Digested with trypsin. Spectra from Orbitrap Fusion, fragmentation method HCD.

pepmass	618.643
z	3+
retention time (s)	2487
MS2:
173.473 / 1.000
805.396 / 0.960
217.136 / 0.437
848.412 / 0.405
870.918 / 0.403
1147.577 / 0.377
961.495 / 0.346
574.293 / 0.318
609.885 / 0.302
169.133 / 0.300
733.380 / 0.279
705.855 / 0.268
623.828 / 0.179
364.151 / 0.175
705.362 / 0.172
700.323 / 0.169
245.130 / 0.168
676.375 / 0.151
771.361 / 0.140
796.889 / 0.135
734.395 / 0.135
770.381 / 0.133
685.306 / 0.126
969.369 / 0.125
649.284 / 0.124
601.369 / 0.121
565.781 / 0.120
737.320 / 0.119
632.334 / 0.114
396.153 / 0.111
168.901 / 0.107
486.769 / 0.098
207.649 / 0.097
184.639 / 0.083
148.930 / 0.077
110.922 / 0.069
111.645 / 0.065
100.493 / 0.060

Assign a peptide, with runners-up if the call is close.
IMAEYVWIDGHNHLR (0.99)

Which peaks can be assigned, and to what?
217.136 a2, 245.130 b2, 364.151 internal AEY, 565.781 y9-17^2, 574.293 y9^2, 623.828 y10^2, 676.375 y5, 705.362 y11^2, 733.380 y6, 796.889 y13-17^2, 805.396 y13^2, 848.412 y7, 870.918 y14^2, 961.495 y8, 1147.577 y9

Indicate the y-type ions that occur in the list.
y5, y6, y7, y8, y9, y10, y11, y13 and y14.

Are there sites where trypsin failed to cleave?
No site was missed.

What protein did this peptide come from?
Glutamine synthetase (gln1, B6JVF1), residues 28 to 42.

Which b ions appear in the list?
b2.